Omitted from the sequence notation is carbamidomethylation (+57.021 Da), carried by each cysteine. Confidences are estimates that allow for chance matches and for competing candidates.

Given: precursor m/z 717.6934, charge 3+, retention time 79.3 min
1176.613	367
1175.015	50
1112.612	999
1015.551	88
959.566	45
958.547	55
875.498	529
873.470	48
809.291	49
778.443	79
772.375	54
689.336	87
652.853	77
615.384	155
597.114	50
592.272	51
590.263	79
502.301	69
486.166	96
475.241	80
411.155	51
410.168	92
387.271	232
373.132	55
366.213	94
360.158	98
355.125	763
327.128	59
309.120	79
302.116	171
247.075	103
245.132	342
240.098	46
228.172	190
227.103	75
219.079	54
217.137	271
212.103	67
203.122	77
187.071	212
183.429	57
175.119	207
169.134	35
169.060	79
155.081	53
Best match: EGADMLMVKPGM[Oxidation]PYLDIVR
Estimated confidence: 0.98
Molecular formula: C94H155N23O28S3; Precursor mass error: +0.4 ppm; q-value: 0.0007; Source protein: Delta-aminolevulinic acid dehydratase (ALAD, P13716); Position in protein: 244-262; Taxon: Homo sapiens; Precursor neutral mass: 2150.058 Da; Residues whose order the peaks leave open: E1-G2, A3-D4, M5-V8, P10-M12, I17-V18
Fragment matches: 155.081 (int PG) | 169.060 (b2-H2O) | 175.119 (y1) | 187.071 (b2) | 217.137 (int ML-CO) | 219.079 (int DM-CO) | 228.172 (int VK) | 240.098 (b3-H2O) | 245.132 (int ML) | 247.075 (int DM) | 302.116 (int PGM[Oxidation]) | 355.125 (b4-H2O) | 360.158 (int DML) | 373.132 (b4) | 387.271 (y3) | 475.241 (int MLMV) | 486.166 (b5-H2O) | 502.301 (y4) | 615.384 (y5) | 652.853 (y11(2+)) | 778.443 (y6) | 875.498 (y7) | 1015.551 (y9-CH4SO) | 1112.612 (y10-CH4SO) | 1176.613 (y10)

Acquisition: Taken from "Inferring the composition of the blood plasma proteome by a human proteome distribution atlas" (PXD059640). Derived from Homo sapiens. Cells homogenized with silica beads in PBS; whole lysate separated by SDS-PAGE, lane cut into 10 slices, reduced, alkylated, in-gel trypsin digestion; label-free LC-MS/MS on Q Exactive Plus. Protease used: trypsin. The technique used to fragment the peptides was HCD.